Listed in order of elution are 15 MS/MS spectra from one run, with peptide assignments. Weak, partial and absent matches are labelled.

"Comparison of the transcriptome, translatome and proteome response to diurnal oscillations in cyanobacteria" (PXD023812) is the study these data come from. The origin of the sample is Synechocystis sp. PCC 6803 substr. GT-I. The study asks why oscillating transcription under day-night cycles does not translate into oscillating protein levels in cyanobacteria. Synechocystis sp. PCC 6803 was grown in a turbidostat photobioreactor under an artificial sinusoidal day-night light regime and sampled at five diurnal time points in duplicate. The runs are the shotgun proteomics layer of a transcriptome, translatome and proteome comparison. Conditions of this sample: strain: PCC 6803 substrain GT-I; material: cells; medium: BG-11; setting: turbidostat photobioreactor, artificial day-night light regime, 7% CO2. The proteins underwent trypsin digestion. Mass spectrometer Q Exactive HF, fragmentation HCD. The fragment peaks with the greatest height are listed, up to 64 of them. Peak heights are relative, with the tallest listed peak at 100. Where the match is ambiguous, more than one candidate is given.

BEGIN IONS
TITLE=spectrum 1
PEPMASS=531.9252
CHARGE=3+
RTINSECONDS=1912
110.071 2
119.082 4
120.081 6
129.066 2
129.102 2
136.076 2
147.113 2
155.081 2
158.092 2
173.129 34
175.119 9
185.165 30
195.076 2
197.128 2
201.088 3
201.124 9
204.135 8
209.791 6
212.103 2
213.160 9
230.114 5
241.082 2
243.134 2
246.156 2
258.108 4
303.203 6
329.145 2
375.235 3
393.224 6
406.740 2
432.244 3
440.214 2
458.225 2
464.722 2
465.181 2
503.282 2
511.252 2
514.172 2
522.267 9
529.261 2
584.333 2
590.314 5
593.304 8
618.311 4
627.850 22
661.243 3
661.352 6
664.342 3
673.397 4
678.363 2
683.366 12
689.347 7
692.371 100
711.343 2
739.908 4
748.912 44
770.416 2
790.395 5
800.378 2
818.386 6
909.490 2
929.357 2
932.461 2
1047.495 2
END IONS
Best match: SLSSTATQEAS(+27.99)AEVGK
Est. probability: 0.65
Not ruled out: SLSSTAT(+27.99)QEASAEVGK (0.15)
Fragment matches, taking the likeliest candidate:
- y1-H2O, 129.102
- y1, 147.113
- a2, 173.129
- b2, 201.124
- y2, 204.135
- y3, 303.203
- y4, 432.244
- b5-H2O, 458.225
- y9-H2O 2+, 464.722
- y5, 503.282
- b6-H2O, 529.261
- y6, 618.311
- y7, 689.347
- y8-H2O, 800.378
- y8, 818.386
- y10, 1047.495

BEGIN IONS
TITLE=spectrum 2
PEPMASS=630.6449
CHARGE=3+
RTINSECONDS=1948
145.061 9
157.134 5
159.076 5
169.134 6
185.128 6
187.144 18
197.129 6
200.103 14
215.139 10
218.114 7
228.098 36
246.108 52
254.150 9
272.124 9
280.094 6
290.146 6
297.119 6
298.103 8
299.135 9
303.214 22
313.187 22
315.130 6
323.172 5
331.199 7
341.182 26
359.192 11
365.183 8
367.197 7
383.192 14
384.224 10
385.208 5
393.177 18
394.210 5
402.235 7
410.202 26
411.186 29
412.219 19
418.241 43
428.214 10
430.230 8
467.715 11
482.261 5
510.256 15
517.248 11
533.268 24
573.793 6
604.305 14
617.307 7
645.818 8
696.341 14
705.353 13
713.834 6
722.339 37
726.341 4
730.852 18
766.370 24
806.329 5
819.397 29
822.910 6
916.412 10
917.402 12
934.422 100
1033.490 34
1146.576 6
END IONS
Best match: unassigned

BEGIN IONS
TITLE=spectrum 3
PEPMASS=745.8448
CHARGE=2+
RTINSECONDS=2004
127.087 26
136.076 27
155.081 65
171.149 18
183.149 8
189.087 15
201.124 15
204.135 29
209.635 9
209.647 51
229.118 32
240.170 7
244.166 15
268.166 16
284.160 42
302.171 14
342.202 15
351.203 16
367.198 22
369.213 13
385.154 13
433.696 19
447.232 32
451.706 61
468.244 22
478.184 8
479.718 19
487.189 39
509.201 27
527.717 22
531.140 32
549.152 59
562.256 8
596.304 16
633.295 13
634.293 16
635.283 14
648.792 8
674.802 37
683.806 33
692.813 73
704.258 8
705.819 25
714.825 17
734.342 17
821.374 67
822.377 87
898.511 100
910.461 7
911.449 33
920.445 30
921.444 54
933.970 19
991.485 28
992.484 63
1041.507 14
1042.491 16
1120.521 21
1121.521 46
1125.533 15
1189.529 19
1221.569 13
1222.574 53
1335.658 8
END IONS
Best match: TSIM(+15.99)MN(+0.98)TVQTYGK
Est. probability: 0.80
Not ruled out: TSIMM(+15.99)N(+0.98)TVQTYGK (0.05)
Fragment matches, taking the likeliest candidate:
- imm(Y), 136.076
- b2, 189.087
- y2, 204.135
- b3-H2O, 284.160
- b3, 302.171
- y3, 367.198
- y4, 468.244
- y5, 596.304
- y8, 911.449
- y9, 1042.491
- y10-CH4SO, 1125.533
- y10, 1189.529

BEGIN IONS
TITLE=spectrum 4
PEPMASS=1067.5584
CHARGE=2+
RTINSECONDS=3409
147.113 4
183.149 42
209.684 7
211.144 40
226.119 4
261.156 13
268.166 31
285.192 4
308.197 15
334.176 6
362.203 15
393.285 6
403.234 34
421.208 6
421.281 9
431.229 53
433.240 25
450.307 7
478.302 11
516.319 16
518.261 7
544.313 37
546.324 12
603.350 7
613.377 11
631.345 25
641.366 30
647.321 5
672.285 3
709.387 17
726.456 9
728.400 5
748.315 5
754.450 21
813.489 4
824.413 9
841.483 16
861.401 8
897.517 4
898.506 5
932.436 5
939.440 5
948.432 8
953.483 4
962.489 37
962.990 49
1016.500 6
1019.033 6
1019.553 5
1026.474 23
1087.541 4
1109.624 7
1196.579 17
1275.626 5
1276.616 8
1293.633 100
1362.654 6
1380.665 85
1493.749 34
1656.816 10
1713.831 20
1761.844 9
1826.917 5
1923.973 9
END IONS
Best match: PLPLGYISPGISDDYIATNK
Est. probability: 0.99
Not ruled out: none
Bond coverage: 18 of 19
Residues the ladder does not order: G10-I11
Fragment matches:
- y1, 147.113
- a2, 183.149
- b2, 211.144
- y2, 261.156
- internal PLG, 268.166
- b3, 308.197
- internal LGY, 334.176
- y3, 362.203
- a4, 393.285
- internal GYIS, 421.208
- b4, 421.281
- internal PLGY, 431.229
- y4, 433.240
- a5, 450.307
- b5, 478.302
- internal PLGYI, 544.313
- y5, 546.324
- internal PLGYIS, 631.345
- b6, 641.366
- y12 2+, 647.321
- y6, 709.387
- a7, 726.456
- b7, 754.450
- a8, 813.489
- y7, 824.413
- b8, 841.483
- y8, 939.440
- y18-H2O 2+, 953.483
- y18 2+, 962.489
- y18 2+ 13C, 962.990
- y19 2+, 1019.033
- y9, 1026.474
- y11, 1196.579
- y12-H2O, 1275.626
- y12-NH3, 1276.616
- y12, 1293.633
- y13-H2O, 1362.654
- y13, 1380.665
- y14, 1493.749
- y15, 1656.816
- y16, 1713.831
- y17, 1826.917
- y18, 1923.973

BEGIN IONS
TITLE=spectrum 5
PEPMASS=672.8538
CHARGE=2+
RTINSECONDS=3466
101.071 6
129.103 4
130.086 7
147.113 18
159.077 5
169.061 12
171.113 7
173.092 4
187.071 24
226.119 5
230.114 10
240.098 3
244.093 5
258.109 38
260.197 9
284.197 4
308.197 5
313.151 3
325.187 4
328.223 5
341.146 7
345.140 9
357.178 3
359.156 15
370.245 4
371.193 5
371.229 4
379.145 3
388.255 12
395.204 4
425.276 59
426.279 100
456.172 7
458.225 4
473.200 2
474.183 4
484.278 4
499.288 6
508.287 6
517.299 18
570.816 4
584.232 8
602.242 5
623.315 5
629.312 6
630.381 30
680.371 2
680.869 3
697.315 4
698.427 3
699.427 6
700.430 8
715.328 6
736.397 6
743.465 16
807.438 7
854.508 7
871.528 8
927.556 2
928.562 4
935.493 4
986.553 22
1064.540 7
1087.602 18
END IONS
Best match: (+27.99)-SAATDQILEQLK
Est. probability: 0.75
Not ruled out: S(+27.99)AATDQILEQLK (0.15)
Fragment matches, taking the likeliest candidate:
- imm(Q), 101.071
- y1-H2O, 129.103
- y1-NH3, 130.086
- y1, 147.113
- a2, 159.077
- b2-H2O, 169.061
- internal AT, 173.092
- b2, 187.071
- a3, 230.114
- b3-H2O, 240.098
- internal DQ, 244.093
- b3, 258.109
- y2, 260.197
- b4-H2O, 341.146
- internal TDQ, 345.140
- internal DQI, 357.178
- b4, 359.156
- y3-H2O, 370.245
- internal LEQ, 371.193
- y3-NH3, 371.229
- y3, 388.255
- b5-H2O, 456.172
- internal TDQI, 458.225
- b5, 474.183
- internal QILE, 484.278
- y4-H2O, 499.288
- y4, 517.299
- y10-H2O 2+, 570.816
- b6-H2O, 584.232
- b6, 602.242
- y5, 630.381
- b7-H2O, 697.315
- b7, 715.328
- y6, 743.465
- y7, 871.528
- y8, 986.553
- y9, 1087.602

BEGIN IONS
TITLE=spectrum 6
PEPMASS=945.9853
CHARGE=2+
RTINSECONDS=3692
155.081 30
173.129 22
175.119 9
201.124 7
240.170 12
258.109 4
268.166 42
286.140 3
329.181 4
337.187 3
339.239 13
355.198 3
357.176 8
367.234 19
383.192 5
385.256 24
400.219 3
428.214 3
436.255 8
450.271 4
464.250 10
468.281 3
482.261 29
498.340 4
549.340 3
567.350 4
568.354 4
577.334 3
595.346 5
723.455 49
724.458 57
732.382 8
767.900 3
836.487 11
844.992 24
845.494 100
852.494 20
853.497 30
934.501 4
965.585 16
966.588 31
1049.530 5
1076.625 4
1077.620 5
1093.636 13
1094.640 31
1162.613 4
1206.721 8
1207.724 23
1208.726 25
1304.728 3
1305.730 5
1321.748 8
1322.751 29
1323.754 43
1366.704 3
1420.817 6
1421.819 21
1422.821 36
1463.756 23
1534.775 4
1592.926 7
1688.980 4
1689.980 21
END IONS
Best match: AN(+0.98)AVAPGFIDTEMTLAIR
Est. probability: 0.90
Not ruled out: none
Bond coverage: 8 of 17
Residues the ladder does not order: A1-A3, G7-F8, T11-I17
Fragment matches:
- y1, 175.119
- b3, 258.109
- a4, 329.181
- b4, 357.176
- a5, 400.219
- b5, 428.214
- y13 2+, 732.382
- y14 2+, 767.900
- y8, 934.501
- y9, 1049.530
- y10, 1162.613
- y12, 1366.704
- y13, 1463.756

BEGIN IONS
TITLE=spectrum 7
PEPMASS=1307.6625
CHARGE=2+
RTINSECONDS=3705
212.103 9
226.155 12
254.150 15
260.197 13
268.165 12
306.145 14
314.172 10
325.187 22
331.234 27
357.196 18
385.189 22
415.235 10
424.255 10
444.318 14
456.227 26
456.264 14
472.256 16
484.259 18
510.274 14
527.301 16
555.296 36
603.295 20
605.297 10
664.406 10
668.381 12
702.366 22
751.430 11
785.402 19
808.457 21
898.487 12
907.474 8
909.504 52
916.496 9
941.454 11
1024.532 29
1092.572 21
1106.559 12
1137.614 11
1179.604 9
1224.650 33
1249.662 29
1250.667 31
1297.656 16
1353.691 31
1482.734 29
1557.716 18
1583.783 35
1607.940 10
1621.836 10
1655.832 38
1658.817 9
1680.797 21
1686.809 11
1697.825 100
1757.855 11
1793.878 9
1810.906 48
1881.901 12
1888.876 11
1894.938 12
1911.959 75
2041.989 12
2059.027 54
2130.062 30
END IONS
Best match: VMGPVAFTINTEESLDTGSGYIAIK selected as M+1
Est. probability: 0.99
Not ruled out: none
Bond coverage: 19 of 24
Residues the ladder does not order: V1-P4, G20-Y21, I24-K25
Fragment matches:
- internal GPV, 254.150
- y2, 260.197
- internal PVA, 268.165
- internal GPVA, 325.187
- y3, 331.234
- a4, 357.196
- b4, 385.189
- internal PVAF, 415.235
- y4, 444.318
- a5, 456.264
- b5, 484.259
- a6, 527.301
- b6, 555.296
- y6, 664.406
- b7, 702.366
- y7, 751.430
- b8-H2O, 785.402
- y8, 808.457
- b9-H2O, 898.487
- y9, 909.504
- b9, 916.496
- y10, 1024.532
- y21-NH3 2+, 1106.559
- y11, 1137.614
- y12, 1224.650
- y13, 1353.691
- y14, 1482.734
- y15, 1583.783
- y16-NH3, 1680.797
- b16-H2O, 1686.809
- y16, 1697.825
- y17-NH3, 1793.878
- y17, 1810.906
- y18-NH3, 1894.938
- y18, 1911.959
- y19-NH3, 2041.989
- y19, 2059.027
- y20, 2130.062

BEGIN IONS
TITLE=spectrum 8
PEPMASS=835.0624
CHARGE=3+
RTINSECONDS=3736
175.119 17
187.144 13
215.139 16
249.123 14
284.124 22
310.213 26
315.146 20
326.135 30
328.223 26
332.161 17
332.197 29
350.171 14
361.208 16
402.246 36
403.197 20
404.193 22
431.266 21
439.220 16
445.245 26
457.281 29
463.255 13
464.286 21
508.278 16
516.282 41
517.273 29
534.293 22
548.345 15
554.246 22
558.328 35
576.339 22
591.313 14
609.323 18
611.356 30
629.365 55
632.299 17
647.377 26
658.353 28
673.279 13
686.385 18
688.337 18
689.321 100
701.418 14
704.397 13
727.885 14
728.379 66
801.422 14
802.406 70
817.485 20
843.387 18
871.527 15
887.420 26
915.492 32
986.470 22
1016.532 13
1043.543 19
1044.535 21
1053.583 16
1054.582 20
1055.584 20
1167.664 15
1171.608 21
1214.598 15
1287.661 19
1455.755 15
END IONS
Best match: NSAGN(+0.98)EVAVTC(+57.02)EVQQLLGDN(+0.98)QVR
Est. probability: 0.50
Not ruled out: N(+0.98)SAGNEVAVTC(+57.02)EVQQLLGDN(+0.98)QVR (0.40)
Fragment matches, taking the likeliest candidate:
- y1, 175.119
- y3, 402.246
- y4, 517.273
- y5, 632.299
- b7, 673.279
- y6, 689.321
- y7, 802.406
- b9, 843.387
- y8, 915.492
- y9, 1043.543
- y10, 1171.608

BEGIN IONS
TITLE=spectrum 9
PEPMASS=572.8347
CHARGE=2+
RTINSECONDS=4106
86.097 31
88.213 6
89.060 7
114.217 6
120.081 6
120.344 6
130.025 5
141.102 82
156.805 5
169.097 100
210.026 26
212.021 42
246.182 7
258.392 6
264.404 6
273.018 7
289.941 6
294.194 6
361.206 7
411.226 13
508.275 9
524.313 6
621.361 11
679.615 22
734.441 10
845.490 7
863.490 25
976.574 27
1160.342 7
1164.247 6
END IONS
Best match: (+26.02)-AAIELLFDVK
Est. probability: 0.90
Not ruled out: none
Bond coverage: 7 of 9
Residues the ladder does not order: A1-A2, V9-K10
Fragment matches:
- imm(L/I), 86.097
- imm(F), 120.081
- a2, 141.102
- b2, 169.097
- y2, 246.182
- y3, 361.206
- b4, 411.226
- y4, 508.275
- b5, 524.313
- y5, 621.361
- y6, 734.441
- y7, 863.490
- y8, 976.574

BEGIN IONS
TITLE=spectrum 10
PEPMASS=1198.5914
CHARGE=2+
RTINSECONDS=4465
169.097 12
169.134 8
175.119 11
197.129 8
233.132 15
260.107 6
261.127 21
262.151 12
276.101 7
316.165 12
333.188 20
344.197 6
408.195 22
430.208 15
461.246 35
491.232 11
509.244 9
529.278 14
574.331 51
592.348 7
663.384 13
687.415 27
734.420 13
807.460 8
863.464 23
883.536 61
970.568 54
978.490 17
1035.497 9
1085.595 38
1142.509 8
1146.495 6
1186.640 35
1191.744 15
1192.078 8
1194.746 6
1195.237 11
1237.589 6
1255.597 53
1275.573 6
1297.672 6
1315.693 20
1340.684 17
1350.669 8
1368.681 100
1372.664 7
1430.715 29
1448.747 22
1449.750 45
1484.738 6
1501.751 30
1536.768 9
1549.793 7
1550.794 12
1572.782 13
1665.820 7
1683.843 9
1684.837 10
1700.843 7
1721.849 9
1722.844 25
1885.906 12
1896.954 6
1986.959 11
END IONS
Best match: M(+15.99)LFTYGDTPEGMVQSALEFIK selected as M+3
Est. probability: 0.60
Not ruled out: M(+15.99)LFTYGDTPEGMVQ(+0.98)SALEFIK selected as M+2 (0.15)
Fragment matches, taking the likeliest candidate:
- b2-CH4SO, 197.129
- a2, 233.132
- b2, 261.127
- b3-CH4SO, 344.197
- b3, 408.195
- b4-H2O, 491.232
- b4, 509.244
- y7, 807.460
- y13, 1448.747
- y13 13C, 1449.750
- y14, 1549.793
- y14 13C, 1550.794
- y16, 1721.849
- y16 13C, 1722.844

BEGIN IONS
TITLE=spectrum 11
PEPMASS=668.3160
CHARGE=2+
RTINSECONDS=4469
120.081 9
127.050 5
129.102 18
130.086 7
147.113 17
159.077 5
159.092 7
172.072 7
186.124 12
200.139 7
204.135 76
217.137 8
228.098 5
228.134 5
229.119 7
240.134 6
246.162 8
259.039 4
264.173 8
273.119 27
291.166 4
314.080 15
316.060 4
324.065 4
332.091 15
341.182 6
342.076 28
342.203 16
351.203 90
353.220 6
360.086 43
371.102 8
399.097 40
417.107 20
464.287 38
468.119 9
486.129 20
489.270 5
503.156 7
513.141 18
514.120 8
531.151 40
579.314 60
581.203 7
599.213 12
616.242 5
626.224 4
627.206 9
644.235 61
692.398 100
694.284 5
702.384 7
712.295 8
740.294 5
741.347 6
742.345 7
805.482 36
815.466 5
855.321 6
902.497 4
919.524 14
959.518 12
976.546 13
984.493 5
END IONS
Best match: C(+39.99)DTGNILDIFGK
Est. probability: 0.75
Not ruled out: none
Fragment matches:
- imm(F), 120.081
- y1-H2O, 129.102
- y1-NH3, 130.086
- y1, 147.113
- internal TG, 159.077
- internal GN, 172.072
- y2-H2O, 186.124
- internal NI-CO, 200.139
- y2, 204.135
- internal NI, 228.134
- internal LD, 229.119
- b2, 259.039
- internal TGN, 273.119
- a3, 332.091
- b3-H2O, 342.076
- internal ILD, 342.203
- y3, 351.203
- b3, 360.086
- b4-H2O, 399.097
- b4, 417.107
- y4, 464.287
- internal LDIF, 489.270
- a5, 503.156
- b5-H2O, 513.141
- b5-NH3, 514.120
- b5, 531.151
- y5, 579.314
- a6, 616.242
- b6-H2O, 626.224
- b6-NH3, 627.206
- b6, 644.235
- y6, 692.398
- b7-NH3, 740.294
- y7, 805.482
- b8-NH3, 855.321
- y8-NH3, 902.497
- y8, 919.524
- y9-NH3, 959.518
- y9, 976.546

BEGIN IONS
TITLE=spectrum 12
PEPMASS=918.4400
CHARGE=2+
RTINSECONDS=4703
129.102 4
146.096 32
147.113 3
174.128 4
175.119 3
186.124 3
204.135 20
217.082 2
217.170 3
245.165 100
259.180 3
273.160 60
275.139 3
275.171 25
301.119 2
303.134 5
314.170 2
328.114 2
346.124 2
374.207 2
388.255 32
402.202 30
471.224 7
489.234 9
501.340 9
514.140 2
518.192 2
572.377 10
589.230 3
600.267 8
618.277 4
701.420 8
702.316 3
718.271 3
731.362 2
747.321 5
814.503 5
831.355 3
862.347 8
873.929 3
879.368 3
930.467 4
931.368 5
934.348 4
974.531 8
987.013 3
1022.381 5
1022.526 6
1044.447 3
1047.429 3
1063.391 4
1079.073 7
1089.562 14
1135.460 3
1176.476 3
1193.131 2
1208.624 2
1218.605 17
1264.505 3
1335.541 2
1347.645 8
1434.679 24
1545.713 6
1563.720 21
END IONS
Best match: (+26.02)-VFESEEDC(+57.02)LEAILAGK
Est. probability: 0.70
Not ruled out: none
Fragment matches:
- y1-H2O, 129.102
- y1, 147.113
- y2-H2O, 186.124
- y2, 204.135
- internal ES, 217.082
- a2, 245.165
- b2, 273.160
- y3, 275.171
- internal LEA, 314.170
- internal ESE-H2O, 328.114
- internal ESE, 346.124
- a3, 374.207
- y4, 388.255
- b3, 402.202
- b4-H2O, 471.224
- b4, 489.234
- y5, 501.340
- internal EDC(+57.02)L, 518.192
- y6, 572.377
- b5-H2O, 600.267
- b5, 618.277
- y7, 701.420
- b6, 747.321
- y8, 814.503
- b7, 862.347
- y9, 974.531
- b8, 1022.381
- y10, 1089.562
- b9, 1135.460
- y11, 1218.605
- b10, 1264.505
- b11, 1335.541
- y12, 1347.645
- y13, 1434.679
- y14-H2O, 1545.713
- y14, 1563.720

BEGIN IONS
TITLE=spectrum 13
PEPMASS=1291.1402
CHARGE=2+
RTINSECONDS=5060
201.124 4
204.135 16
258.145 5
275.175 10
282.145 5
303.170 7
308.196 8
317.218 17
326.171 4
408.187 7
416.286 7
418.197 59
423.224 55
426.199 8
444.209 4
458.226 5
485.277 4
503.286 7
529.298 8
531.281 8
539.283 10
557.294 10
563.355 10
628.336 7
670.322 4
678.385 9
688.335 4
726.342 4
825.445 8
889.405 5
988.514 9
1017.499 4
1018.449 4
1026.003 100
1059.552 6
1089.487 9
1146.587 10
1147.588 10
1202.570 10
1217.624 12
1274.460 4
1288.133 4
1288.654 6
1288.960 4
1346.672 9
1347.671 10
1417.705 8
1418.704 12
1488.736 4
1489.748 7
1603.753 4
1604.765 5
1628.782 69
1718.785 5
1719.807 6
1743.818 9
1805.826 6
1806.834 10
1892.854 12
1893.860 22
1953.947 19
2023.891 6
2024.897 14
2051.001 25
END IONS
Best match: (+26.02)-LYDLPPLDPETVIAEYTTYADR
Est. probability: 0.85
Not ruled out: none
Bond coverage: 11 of 21
Residues the ladder does not order: L1-Y2, P6-L7, P9-V12, T17-R22
Fragment matches:
- internal TV, 201.124
- a2, 275.175
- b2, 303.170
- internal LPP, 308.196
- internal DLP, 326.171
- b3, 418.197
- internal DLPP, 423.224
- a4, 503.286
- b4, 531.281
- b5, 628.336
- y6, 726.342
- y7, 889.405
- y18-NH3 2+, 1017.499
- y8, 1018.449
- y18 2+, 1026.003
- y9, 1089.487
- y10, 1202.570
- y14, 1628.782
- y15, 1743.818
- y17, 1953.947
- y18, 2051.001

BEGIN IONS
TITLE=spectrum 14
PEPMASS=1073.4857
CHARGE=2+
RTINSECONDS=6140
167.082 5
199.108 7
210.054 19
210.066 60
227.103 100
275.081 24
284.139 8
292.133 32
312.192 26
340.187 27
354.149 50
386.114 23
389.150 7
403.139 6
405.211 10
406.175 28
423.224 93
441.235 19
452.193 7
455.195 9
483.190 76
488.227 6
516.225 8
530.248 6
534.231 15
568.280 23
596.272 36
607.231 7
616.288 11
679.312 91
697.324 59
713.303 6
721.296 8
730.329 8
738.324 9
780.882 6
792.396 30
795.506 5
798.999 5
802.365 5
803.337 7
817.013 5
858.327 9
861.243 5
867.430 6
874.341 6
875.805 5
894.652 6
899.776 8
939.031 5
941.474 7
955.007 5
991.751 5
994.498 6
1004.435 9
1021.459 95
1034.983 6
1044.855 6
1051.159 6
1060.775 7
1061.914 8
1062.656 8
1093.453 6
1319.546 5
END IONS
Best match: C(+39.99)LPEITLGEEPWGFQNC(+57.02)L
Est. probability: 0.70
Not ruled out: none
Fragment matches:
- internal PE-CO, 199.108
- internal PE, 227.103
- internal NC(+57.02), 275.081
- internal PW, 284.139
- y2, 292.133
- internal LPE, 340.187
- b3, 354.149
- y3-NH3, 389.150
- internal QNC(+57.02), 403.139
- y3, 406.175
- internal PEIT, 441.235
- a4, 455.195
- b4, 483.190
- internal PWGF, 488.227
- y4-H2O, 516.225
- y4, 534.231
- a5, 568.280
- b5, 596.272
- internal PWGFQ, 616.288
- b6-H2O, 679.312
- b6, 697.324
- y6-NH3, 721.296
- internal PWGFQN, 730.329
- y6, 738.324
- b7-H2O, 792.396
- b8, 867.430
- y8-NH3, 1004.435
- y8, 1021.459
- y11-NH3, 1319.546

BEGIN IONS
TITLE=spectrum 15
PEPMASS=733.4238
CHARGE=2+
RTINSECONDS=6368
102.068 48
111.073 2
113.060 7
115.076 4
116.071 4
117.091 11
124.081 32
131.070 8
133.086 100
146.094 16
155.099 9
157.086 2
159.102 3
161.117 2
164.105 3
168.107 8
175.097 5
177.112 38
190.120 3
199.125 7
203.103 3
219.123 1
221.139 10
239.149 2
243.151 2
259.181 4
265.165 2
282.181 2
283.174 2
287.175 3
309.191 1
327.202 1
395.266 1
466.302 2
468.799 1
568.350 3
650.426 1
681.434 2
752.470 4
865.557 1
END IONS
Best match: (+26.02)-LFPLAIALAAQQSP
Est. probability: 0.35
Not ruled out: none
Fragment matches:
- y1, 116.071
- y2, 203.103
- a2, 259.181
- b2, 287.175
- b5, 568.350
- b6, 681.434
- b7, 752.470
- b8, 865.557